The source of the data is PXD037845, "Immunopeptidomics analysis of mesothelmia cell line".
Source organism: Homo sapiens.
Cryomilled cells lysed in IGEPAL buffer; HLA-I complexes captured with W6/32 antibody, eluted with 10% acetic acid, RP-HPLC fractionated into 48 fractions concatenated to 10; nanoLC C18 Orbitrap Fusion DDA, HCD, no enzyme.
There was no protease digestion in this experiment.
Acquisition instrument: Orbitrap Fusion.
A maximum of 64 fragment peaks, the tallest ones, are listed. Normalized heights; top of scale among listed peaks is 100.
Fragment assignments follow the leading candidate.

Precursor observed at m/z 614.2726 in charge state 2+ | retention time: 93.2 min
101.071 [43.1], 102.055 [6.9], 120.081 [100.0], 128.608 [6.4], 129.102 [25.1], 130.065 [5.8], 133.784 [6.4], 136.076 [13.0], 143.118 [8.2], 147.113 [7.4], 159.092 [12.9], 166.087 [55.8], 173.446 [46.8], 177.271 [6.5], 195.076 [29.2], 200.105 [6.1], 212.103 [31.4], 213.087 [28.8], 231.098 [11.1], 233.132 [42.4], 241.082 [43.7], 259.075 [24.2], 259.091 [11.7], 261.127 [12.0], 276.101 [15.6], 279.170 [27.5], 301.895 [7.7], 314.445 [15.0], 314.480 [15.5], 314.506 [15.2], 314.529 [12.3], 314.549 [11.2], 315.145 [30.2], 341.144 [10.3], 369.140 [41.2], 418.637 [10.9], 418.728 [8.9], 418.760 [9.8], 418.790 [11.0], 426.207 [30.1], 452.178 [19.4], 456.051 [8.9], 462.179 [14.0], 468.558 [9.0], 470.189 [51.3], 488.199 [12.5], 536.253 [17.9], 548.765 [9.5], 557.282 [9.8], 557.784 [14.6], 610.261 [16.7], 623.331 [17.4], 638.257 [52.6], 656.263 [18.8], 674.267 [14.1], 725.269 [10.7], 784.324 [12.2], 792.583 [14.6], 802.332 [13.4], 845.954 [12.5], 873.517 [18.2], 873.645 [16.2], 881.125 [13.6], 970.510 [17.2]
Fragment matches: 101.07 is Q immonium, 102.06 is a1, 120.08 is F immonium, 159.09 is W immonium, 166.09 is y1, 231.10 is a2, 241.08 is b2-H2O, 259.09 is b2, 279.17 is y2, 369.14 is b3-H2O, 426.21 is y3, 462.18 is int(WQM[Oxidation]), 470.19 is b4-H2O, 488.20 is b4, 536.25 is y4-H2O, 656.26 is b5-H2O, 674.27 is b5, 784.32 is b6-H2O, 802.33 is b6
Peptide matches:
- EEQTWQM[Oxidation]LF, confident
Mods: oxidation on M7; Formula: C55H78N12O18S; Theoretical neutral mass: 1226.5278 Da; Precursor mass error: +2.3 ppm; Matched intensity: 42%; Bonds covered: 6 of 8; Organism: Homo sapiens; Neutral mass: 1226.531 Da; Residues whose order the peaks leave open: Q3-T4